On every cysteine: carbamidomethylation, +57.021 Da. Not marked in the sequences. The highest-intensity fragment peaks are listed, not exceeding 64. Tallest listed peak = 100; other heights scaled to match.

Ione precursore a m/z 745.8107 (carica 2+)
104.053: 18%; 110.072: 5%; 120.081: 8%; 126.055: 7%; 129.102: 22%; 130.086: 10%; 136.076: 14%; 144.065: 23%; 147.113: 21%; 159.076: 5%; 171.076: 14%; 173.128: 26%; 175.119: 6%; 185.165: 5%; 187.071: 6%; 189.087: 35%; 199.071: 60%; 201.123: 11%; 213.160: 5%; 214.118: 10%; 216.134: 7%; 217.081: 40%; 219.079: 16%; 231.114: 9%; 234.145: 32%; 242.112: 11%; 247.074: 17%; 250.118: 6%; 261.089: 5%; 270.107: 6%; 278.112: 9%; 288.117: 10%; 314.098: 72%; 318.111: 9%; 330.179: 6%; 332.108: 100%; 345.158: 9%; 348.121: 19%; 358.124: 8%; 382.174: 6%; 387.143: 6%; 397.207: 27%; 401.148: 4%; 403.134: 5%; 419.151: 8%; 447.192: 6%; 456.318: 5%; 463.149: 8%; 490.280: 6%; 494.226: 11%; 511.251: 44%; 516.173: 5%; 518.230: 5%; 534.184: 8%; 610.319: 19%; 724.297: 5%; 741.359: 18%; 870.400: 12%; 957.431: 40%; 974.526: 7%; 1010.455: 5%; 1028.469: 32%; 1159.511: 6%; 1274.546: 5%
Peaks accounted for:
y1+ 147.113
y2+ 234.145
y3+ 397.207
y4+ 511.251
y5+ 610.319
y6+ 741.359
y7+ 870.400
y8+ 957.431
y9+ 1028.469
y10+ 1159.511
y11+ 1274.546
b2+ 217.081
b3+ 332.108
b4+ 463.149
b5+ 534.184
y1-H2O+ 129.102
y1-NH3+ 130.086
y2-H2O+ 216.134
y4-NH3+ 494.226
y9-H2O+ 1010.455
b2-H2O+ 199.071
b3-H2O+ 314.098
b5-H2O+ 516.173
a2+ 189.087
AS internal 159.076
VN internal 214.118
DM-CO internal 219.079
MV internal 231.114
DM internal 247.074
NY-CO internal 250.118
EM internal 261.089
ASE-H2O internal 270.107
NY internal 278.112
ASE internal 288.117
DMA internal 318.111
MVN internal 345.158
TDM internal 348.121
SEMV internal 447.192
imm M 104.053
imm Y 136.076
Possible peptides:
  DTDMASEMVNYSK (0.99)
Formula: C60H95N15O25S2; Calculated monoisotopic mass: 1489.6065 Da; Explained intensity: 80%; Bonds covered: 11 of 12; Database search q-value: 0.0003; Measured neutral mass: 1489.607 Da; Order not fixed by the main ion series: D1-T2

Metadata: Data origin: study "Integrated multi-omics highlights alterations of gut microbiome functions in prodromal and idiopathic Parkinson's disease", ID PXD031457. Multi-omics study (metagenomics, metatranscriptomics, metabolomics and metaproteomics) of fecal microbiomes from people with Parkinson's disease, people with idiopathic REM sleep behaviour disorder (a prodrome of Parkinson's disease) and healthy controls. These runs are label-free metaproteomics of stool samples, aimed at functional differences of the gut microbiome between the groups. Experimental condition: organism: human gut metagenome; material: feces. The protease used was trypsin. For these measurements the instrument was Q Exactive HF.